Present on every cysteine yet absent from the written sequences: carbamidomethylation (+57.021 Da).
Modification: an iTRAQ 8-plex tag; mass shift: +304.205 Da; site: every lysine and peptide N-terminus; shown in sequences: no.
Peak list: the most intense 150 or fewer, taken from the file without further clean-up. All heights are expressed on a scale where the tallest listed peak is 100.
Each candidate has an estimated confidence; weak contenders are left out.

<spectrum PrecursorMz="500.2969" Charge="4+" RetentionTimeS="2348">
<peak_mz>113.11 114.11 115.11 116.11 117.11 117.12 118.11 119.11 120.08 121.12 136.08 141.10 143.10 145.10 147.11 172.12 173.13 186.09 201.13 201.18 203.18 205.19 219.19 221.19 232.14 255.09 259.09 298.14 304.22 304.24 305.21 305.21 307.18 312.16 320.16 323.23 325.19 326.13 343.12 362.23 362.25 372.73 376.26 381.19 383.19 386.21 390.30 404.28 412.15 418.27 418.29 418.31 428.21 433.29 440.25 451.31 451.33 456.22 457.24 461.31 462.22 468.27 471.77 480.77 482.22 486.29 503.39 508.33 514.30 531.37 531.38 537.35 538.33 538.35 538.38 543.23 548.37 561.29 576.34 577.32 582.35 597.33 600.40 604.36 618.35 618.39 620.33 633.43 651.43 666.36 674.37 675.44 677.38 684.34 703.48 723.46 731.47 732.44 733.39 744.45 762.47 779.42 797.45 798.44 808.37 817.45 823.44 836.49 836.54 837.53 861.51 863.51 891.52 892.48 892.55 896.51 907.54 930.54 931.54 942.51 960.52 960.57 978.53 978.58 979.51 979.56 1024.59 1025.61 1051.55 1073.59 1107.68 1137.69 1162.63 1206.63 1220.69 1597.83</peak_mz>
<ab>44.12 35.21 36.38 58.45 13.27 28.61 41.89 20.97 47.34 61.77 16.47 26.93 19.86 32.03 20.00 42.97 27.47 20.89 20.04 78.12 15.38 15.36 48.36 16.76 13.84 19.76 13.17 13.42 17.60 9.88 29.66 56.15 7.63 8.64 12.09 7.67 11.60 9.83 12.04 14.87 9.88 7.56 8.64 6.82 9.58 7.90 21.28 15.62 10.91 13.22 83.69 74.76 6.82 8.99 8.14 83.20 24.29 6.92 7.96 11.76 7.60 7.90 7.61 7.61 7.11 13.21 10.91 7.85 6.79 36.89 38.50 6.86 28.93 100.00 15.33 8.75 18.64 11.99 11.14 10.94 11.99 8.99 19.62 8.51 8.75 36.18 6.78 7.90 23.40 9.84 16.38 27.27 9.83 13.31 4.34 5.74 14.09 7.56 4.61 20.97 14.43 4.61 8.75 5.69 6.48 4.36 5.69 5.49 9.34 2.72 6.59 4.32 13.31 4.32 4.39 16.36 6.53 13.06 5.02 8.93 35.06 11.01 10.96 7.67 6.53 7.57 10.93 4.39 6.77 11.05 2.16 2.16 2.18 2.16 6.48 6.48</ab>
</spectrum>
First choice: LLSGSESLANALSK - 99%
Modified residues: only the fixed ones
Molecular formula: C73[13C]14H152N22[15N]2O28
Precursor error: -1.7 ppm
Cleavages seen: 11 of 13
Precursor neutral mass: 1997.158 Da
Order not fixed by the main ion series: S3-G4, N10-A11
Ions assigned: 113.11 reporter ion | 114.11 reporter ion | 115.11 reporter ion | 116.11 reporter ion | 117.11 reporter ion | 117.12 reporter ion | 118.11 reporter ion | 119.11 reporter ion | 121.12 reporter ion | 305.21 whole tag | 390.30 a(1) | 418.29 b(1) | 451.31 y(1) | 503.39 a(2) | 531.38 b(2) | 538.35 y(2) | 600.40 b(3)-H2O | 633.43 y(3)-H2O | 651.43 y(3) | 675.44 b(4) | 744.45 b(5)-H2O | 762.47 b(5) | 836.49 y(5) | 863.51 a(6) | 891.52 b(6) | 907.54 y(6) | 960.52 b(7)-H2O | 978.53 b(7) | 1107.68 y(8)

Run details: The specimen is from Arachis hypogaea. Recorded for this sample: run type: fraction series; material: shell; extract: high-pH reversed-phase peptide fraction; itraq channels: mixed treatment conditions. Peptides were produced with trypsin as the protease. MS used: TripleTOF 5600.